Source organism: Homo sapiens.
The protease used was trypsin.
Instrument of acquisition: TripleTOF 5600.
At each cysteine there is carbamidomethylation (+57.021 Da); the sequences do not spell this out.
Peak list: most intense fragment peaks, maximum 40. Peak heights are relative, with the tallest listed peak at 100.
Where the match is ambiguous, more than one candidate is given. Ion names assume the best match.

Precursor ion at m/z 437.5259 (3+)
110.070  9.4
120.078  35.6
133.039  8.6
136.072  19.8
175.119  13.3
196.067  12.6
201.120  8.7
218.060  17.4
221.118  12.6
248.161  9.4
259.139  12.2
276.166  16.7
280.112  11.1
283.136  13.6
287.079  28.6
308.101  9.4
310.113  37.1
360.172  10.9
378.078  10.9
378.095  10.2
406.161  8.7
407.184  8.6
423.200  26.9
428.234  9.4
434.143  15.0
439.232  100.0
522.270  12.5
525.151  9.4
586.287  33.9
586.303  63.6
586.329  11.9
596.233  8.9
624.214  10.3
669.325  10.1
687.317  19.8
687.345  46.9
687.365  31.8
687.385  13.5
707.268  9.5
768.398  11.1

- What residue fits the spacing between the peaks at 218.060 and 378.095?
  Observed 160.035, residue mass 160.031, matched to cysteine (C) with carbamidomethylation.

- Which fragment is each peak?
  175.119 y1 | 276.166 y2 | 439.232 y3 | 586.303 y4 | 687.345 y5 | 218.060 b2 | 378.095 b3 | 525.151 b4 | 624.214 b5 | 259.139 y2-NH3 | 669.325 y5-H2O | 768.398 y6-H2O | 707.268 b6-H2O | 596.233 a5 | 120.078 imm F

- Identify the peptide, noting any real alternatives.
  GCCFVTFYTR - 0.99

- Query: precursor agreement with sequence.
  With a calculated m/z of 437.5267, the error comes to -1.9 ppm.

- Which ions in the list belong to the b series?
  b2, b3, b4 and b5.

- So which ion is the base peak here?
  What appears at m/z 439.232 is y3, namely the last 3 residues (YTR), charge 1+.

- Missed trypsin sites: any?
  None were missed.